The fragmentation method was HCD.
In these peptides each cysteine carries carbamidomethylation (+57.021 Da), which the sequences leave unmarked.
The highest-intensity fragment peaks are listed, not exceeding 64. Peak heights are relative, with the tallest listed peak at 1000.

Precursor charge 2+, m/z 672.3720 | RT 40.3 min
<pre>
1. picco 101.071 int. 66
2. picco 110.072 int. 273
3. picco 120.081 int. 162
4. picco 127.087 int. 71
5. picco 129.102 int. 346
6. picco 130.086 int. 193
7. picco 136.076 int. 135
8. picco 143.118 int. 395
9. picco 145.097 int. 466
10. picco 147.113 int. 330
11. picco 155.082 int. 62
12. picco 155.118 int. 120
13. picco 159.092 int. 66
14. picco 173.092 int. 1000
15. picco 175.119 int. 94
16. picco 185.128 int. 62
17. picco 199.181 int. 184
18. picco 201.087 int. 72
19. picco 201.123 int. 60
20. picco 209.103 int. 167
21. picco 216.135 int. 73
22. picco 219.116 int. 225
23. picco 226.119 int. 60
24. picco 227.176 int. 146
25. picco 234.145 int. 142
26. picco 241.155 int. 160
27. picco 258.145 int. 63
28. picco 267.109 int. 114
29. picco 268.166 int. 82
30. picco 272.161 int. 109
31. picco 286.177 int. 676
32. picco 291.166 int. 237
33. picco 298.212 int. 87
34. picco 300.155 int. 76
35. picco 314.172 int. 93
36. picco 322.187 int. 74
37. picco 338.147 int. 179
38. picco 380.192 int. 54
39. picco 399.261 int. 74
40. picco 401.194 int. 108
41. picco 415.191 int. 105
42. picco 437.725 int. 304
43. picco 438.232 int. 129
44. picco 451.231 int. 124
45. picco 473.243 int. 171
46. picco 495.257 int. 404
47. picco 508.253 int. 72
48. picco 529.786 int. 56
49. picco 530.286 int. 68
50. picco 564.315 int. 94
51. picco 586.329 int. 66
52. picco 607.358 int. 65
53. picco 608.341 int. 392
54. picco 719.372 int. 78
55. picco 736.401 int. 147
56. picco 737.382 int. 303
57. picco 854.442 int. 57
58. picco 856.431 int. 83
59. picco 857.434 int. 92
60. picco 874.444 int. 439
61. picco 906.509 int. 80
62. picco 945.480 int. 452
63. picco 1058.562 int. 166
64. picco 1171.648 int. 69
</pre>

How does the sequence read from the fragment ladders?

With m/z 672.3720 and charge 2+, the precursor has a neutral mass of 1342.729 Da.

y series (read from the C-terminus; start 19.018, water plus a proton):
y1 147.113: +128.095 = K
y2 234.145: +87.032 = S
y3 291.166: +57.021 = G
y4 438.232: +147.066 = F
y5 495.257: +57.025 = G
y6 608.341: +113.084 = L/I
y7 737.382: +129.041 = E
y8 874.444: +137.062 = H
y9 945.480: +71.036 = A
y10 1058.562: +113.082 = L/I
y11 1171.648: +113.086 = L/I
Difference between MH+ and the last y ion: 172.09 = a mass that would fit A + T

Stepping through the b ions from the N-terminus, beginning from a proton (1.007):
b2 173.092: +172.085 = a mass that would fit A + T
b3 286.177: +113.085 = L/I
b4 399.261: +113.084 = L/I
b6 607.358: +208.097 = a mass that would fit A + H
b7 736.401: +129.043 = E
b9 906.509: +170.108 = a mass that would fit A + V, or G + L/I

What the steps support is (172.085 Da)LLAHELGFGSK; they leave the rest open. I and L are not distinguished.

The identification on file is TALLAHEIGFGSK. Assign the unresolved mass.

TA accounts for the 172.085 gap (calc. 172.085).
Total: 1342.725 Da calculated, 1342.729 Da from the precursor.

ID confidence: 0.99
Annotation: 110.072 -> immonium H; 120.081 -> immonium F; 129.102 -> y1-H2O; 130.086 -> y1-NH3; 145.097 -> a2; 147.113 -> y1; 155.082 -> b2-H2O; 173.092 -> b2; 185.128 -> int(AL); 199.181 -> int(LL-CO); 209.103 -> int(AH); 216.135 -> y2-H2O; 227.176 -> int(LL); 234.145 -> y2; 267.109 -> int(HE); 268.166 -> b3-H2O; 286.177 -> b3; 291.166 -> y3; 298.212 -> int(ALL); 300.155 -> int(EIG); 322.187 -> int(LAH); 338.147 -> int(AHE); 380.192 -> int(HEI); 399.261 -> b4; 437.725 -> y8++; 438.232 -> y4; 451.231 -> int(LAHE); 473.243 -> y9++; 495.257 -> y5; 529.786 -> y10++; 530.286 -> y10++ 13C; 586.329 -> y11++; 607.358 -> b6; 608.341 -> y6; 719.372 -> y7-H2O; 736.401 -> b7; 737.382 -> y7; 856.431 -> y8-H2O; 874.444 -> y8; 906.509 -> b9; 945.480 -> y9; 1058.562 -> y10; 1171.648 -> y11